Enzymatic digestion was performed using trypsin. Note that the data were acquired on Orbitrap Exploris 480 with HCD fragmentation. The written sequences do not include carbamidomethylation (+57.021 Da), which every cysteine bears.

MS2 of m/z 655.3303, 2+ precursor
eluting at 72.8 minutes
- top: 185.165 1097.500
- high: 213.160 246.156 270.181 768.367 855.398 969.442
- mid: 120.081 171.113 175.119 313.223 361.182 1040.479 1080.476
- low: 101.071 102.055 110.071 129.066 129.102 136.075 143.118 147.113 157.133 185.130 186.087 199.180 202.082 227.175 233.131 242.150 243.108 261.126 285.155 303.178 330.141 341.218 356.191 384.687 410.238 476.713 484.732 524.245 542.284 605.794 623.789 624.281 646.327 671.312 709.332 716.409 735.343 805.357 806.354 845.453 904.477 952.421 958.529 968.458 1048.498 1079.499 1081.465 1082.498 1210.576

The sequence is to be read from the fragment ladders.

The 2+ precursor ion, m/z 655.3303, has neutral mass 1308.646 Da.

y ladder (C-terminus first), start = water + proton (19.018):
y1 175.119: +156.101 = R
y2 246.156: +71.037 = A
y3 361.182: +115.026 = D
y4 524.245: +163.063 = Y
y5 671.312: +147.067 = F
y6 768.367: +97.055 = P
y7 855.398: +87.031 = S
y8 969.442: +114.044 = N
y9 1040.479: +71.037 = A
y10 1097.500: +57.021 = G
y11 1210.576: +113.076 = L/I
What remains between the final y ion and the whole peptide (MH+)? 99.08 = V

For the b series, read from the N-terminus and start from a proton (1.007):
b2 213.160: +212.153 = a gap, perhaps L/I + V
b3 270.181: +57.021 = G
b4 341.218: +71.037 = A

Match = VIGANSPFYDAR, mass (calc.) = 1308.646 Da. The steps do not tell L from I, so the letters chosen there are not shown by the ladders.

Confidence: 0.99
Interpreted peaks: internal-GA-28 = 101.071, imm F = 120.081, internal-GA = 129.066, imm Y = 136.075, internal-IG-28 = 143.118, internal-IG = 171.113, y1 = 175.119, a2 = 185.165, internal-AN = 186.087, internal-NS = 202.082, b2 = 213.160, internal-IGA = 242.150, internal-GAN = 243.108, y2 = 246.156, b3 = 270.181, a4 = 313.223, internal-GANS = 330.141, b4 = 341.218, internal-IGAN = 356.191, y3 = 361.182, y6(2+) = 384.687, y8-17(2+) = 476.713, y4 = 524.245, y11(2+) = 605.794, parent-18(2+) = 646.327, y5 = 671.312, y6 = 768.367, y7 = 855.398, y8-17 = 952.421, y8 = 969.442, y9 = 1040.479, y10-17 = 1080.476, y10 = 1097.500, y11 = 1210.576